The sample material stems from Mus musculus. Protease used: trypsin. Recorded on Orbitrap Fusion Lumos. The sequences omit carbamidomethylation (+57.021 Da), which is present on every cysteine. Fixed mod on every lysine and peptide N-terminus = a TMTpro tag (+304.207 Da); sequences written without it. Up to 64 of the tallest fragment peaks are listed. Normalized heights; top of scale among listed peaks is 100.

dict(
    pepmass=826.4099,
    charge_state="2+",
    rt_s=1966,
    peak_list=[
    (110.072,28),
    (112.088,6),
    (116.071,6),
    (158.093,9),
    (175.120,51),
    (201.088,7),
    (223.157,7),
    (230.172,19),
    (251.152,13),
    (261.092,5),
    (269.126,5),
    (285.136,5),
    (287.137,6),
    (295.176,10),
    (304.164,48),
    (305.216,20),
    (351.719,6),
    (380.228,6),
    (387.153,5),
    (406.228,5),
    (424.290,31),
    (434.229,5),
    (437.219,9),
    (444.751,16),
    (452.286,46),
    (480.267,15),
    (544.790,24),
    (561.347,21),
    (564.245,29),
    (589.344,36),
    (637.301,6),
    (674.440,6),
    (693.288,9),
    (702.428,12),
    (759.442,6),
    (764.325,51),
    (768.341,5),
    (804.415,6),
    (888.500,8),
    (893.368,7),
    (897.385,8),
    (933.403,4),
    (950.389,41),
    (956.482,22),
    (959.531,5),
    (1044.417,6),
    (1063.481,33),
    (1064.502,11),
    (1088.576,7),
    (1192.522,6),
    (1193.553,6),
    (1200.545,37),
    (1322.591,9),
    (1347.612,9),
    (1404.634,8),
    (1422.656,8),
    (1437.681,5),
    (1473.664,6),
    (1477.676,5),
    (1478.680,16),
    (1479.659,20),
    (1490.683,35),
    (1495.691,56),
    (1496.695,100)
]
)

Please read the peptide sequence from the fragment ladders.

The 2+ precursor at m/z 826.4099 corresponds to a neutral mass of 1650.805 Da.

We read the y series from the C-terminus, starting from water plus a proton (19.018):
y1 175.120: +156.102 = R
y2 304.164: +129.044 = E
y4 564.245: +260.081 = tentatively E + M, order unknown
y5 693.288: +129.043 = E
y6 764.325: +71.037 = A
y7 893.368: +129.043 = E
y8 950.389: +57.021 = G
y9 1063.481: +113.092 = L/I
y10 1200.545: +137.064 = H
Difference between MH+ and the last y ion: 451.27 = F with the terminal +304.21

b ions: N-terminus first, starting mass one proton (1.007):
b1 452.286: +451.279 = F with the terminal +304.21
b2 589.344: +137.058 = H
b3 702.428: +113.084 = L/I
b4 759.442: +57.014 = G
b5 888.500: +129.058 = E
b6 959.531: +71.031 = A
b7 1088.576: +129.045 = E

These steps get as far as FHLGEAE{260.081}ER, leaving the gaps open. I and L are not distinguished.

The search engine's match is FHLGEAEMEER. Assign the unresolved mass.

ME weighs 260.083, for the gap of 260.081.
The peptide's calculated mass is 1650.800 Da.

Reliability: 0.99
Peak identities: 175.120 y1, 764.325 y6, 304.164 y2, 452.286 b1, 950.389 y8, 1200.545 y10, 589.344 b2, 1063.481 y9, 424.290 a1, 564.245 y4, 110.072 Imm-H, 544.790 b7^2, 561.347 a2, 305.216 tag ion, 444.751 b5^2, 480.267 b6^2, 251.152 internal HL, 702.428 b3, 437.219 internal HLGE, 693.288 y5, 158.093 y1-17, 888.500 b5, 1088.576 b7, 223.157 internal HL-28, 893.368 y7, 201.088 internal EA, 112.088 Imm-R-17, 674.440 a3, 287.137 y2-17, 759.442 b4, 1477.676 b10, 959.531 b6, 261.092 internal EM, 387.153 internal GEAE